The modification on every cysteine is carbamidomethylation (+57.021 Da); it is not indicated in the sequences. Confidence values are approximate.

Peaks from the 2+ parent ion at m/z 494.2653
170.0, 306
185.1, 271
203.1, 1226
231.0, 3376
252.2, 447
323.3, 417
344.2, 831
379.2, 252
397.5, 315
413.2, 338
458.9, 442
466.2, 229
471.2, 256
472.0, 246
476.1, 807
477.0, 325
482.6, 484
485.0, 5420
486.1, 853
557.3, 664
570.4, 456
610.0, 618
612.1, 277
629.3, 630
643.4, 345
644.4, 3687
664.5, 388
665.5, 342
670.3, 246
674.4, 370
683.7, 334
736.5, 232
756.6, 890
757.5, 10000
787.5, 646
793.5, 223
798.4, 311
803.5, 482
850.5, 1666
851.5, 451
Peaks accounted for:
252.2	y2
323.3	y3
557.3	y5
644.4	y6
757.5	y7
231.0	b2
344.2	b3
736.5	b7
413.2	b4-H2O
203.1	a2
485.0	precursor-H2O^2+
Match: TELSAYAPK(+8.01)
Probability: 0.99
Modified residues: a heavy SILAC label on K9 | Molecular formula: C38[13C]6H70N8[15N]2O15 | Theoretical neutral mass: 986.5164 Da | Cleavages seen: 5 of 8 | Source protein: Polyribonucleotide nucleotidyltransferase (pnp, A6QGH3) | Residues: 550-558 | Protein's organism: Staphylococcus aureus | Neutral mass: 986.516 Da | Order taken from the database: T1-E2, A5-Y6, P8-K9

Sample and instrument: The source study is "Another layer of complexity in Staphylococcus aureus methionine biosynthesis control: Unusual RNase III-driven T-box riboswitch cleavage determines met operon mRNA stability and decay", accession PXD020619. The sample derives from Staphylococcus aureus subsp. aureus str. Newman. The protease used was trypsin. The peptide ions were fragmented by CID. Fragment masses are of low resolution, good to about 0.5 m/z.